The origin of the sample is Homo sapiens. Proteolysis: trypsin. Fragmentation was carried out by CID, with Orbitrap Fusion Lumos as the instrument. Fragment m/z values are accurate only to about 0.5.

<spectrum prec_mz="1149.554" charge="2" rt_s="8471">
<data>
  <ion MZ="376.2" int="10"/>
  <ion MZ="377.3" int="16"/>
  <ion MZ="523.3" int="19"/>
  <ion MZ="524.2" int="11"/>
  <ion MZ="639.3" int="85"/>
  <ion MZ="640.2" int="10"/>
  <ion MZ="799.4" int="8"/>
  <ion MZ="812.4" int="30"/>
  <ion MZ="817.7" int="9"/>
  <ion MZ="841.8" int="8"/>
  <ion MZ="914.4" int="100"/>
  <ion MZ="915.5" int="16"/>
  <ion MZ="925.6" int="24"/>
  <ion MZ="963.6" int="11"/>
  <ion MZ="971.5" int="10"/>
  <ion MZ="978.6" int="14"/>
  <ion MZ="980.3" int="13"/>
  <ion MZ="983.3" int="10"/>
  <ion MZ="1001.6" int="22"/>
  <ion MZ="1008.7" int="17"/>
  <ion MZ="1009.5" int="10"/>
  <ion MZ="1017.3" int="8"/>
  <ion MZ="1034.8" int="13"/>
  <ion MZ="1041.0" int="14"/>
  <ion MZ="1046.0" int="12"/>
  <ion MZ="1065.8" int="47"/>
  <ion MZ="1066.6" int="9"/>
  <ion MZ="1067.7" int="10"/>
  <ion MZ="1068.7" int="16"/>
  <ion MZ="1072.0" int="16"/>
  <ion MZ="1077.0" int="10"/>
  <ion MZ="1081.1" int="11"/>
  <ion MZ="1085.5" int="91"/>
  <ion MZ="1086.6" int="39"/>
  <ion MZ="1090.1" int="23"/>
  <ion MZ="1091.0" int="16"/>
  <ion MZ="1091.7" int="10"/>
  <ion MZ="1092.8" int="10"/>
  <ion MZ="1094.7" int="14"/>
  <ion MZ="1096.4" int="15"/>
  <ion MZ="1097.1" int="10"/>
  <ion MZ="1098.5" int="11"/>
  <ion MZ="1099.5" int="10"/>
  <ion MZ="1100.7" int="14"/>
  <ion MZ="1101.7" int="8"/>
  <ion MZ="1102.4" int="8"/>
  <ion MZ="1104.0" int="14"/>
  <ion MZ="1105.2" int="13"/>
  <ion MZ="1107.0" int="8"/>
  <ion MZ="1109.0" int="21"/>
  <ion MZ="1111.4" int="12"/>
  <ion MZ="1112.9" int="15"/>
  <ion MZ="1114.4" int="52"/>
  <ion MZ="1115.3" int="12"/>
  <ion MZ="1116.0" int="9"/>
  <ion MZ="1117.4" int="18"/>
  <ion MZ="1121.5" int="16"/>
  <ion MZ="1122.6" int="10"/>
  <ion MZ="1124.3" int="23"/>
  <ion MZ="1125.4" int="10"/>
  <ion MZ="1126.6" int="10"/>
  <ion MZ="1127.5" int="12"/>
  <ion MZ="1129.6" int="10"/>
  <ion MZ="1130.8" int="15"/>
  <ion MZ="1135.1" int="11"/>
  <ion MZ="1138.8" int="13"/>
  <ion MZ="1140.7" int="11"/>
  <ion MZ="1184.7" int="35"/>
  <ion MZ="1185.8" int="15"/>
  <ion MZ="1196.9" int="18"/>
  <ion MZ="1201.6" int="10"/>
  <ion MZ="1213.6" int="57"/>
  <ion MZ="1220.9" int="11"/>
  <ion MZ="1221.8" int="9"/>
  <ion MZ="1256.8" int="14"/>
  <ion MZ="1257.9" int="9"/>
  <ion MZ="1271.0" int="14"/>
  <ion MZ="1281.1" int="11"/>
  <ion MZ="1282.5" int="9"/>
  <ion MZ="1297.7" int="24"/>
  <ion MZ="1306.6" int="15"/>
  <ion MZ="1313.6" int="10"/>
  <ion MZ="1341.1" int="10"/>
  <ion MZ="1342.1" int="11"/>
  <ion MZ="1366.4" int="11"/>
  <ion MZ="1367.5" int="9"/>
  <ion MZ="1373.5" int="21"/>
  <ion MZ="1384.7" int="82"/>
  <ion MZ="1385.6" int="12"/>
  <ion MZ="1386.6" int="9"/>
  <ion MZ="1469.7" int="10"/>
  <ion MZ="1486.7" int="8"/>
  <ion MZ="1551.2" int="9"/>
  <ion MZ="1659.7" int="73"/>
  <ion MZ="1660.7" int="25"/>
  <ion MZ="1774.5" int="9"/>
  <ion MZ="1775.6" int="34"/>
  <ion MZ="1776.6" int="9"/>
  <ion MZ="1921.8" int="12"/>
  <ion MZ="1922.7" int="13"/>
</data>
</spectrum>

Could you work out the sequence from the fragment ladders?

Taking the precursor at m/z 1149.554 with its charge of 2+, we get a neutral mass of 2297.093 Da.

The y-ion series, read from the C-terminus, with a start of 19.018 (water plus a proton):
y1 376.2: +357.2 = K(+229.16)
y2 523.3: +147.1 = F
y4 812.4: +289.1 = maybe C(+57.02) + E; order not shown
y5 925.6: +113.2 = L/I
y6 1085.5: +159.9 = C(+57.02)
y7 1184.7: +99.2 = V
y8 1297.7: +113.0 = L/I
y9 1384.7: +87.0 = S
y11 1659.7: +275.0 = maybe C(+57.02) + D, or F + Q, or M(+15.99) + Q; order not shown
y13 1921.8: +262.1 = maybe D + F, or D + M(+15.99), or M + M, or V + Y; order not shown
Remaining mass between the last y ion and MH+: 376.3 = F with the terminal +229.16

Stepping through the b ions from the N-terminus, beginning from a proton (1.007):
b1 377.3: +376.3 = F with the terminal +229.16
b3 639.3: +262.0 = maybe D + F, or D + M(+15.99), or M + M, or V + Y; order not shown
b4 799.4: +160.1 = C(+57.02)
b5 914.4: +115.0 = D
b7 1114.4: +200.0 = maybe A + E, or L/I + S, or T + V; order not shown
b8 1213.6: +99.2 = V
b9 1373.5: +159.9 = C(+57.02)
b10 1486.7: +113.2 = L/I
b12 1775.6: +288.9 = maybe C(+57.02) + E; order not shown
Remaining mass between the last b ion and MH+ - H2O: 504.5 = maybe F + K(+229.16), or K(+229.16) + M(+15.99); order not shown

From these steps alone: [TMT6plex]-F<gap 262.0>C[Carbamidomethyl]DSLVC[Carbamidomethyl]L<gap 288.9>FK[TMT6plex]. Mass does not tell L from I, so L stands for either.

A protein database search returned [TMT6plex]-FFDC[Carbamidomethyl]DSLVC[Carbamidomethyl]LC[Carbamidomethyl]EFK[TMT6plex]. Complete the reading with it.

262.0: FD, 262.095 by calculation
288.9: C[Carbamidomethyl]E, 289.073 by calculation
Whole peptide: calculated 2297.094 Da, measured 2297.093.

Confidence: 0.99
Peak annotations: 376.2 [y1]; 377.3 [b1]; 523.3 [y2]; 639.3 [b3]; 640.2 [b3 M+1]; 799.4 [b4]; 812.4 [y4]; 914.4 [b5]; 915.5 [b5 M+1]; 925.6 [y5]; 983.3 [b6-H2O]; 1085.5 [y6]; 1086.6 [y6 M+1]; 1114.4 [b7]; 1115.3 [b7 M+1]; 1140.7 [precursor-H2O++]; 1184.7 [y7]; 1185.8 [y7 M+1]; 1213.6 [b8]; 1297.7 [y8]; 1373.5 [b9]; 1384.7 [y9]; 1385.6 [y9 M+1]; 1486.7 [b10]; 1659.7 [y11]; 1660.7 [y11 M+1]; 1775.6 [b12]; 1776.6 [b12 M+1]; 1921.8 [y13]; 1922.7 [y13 M+1]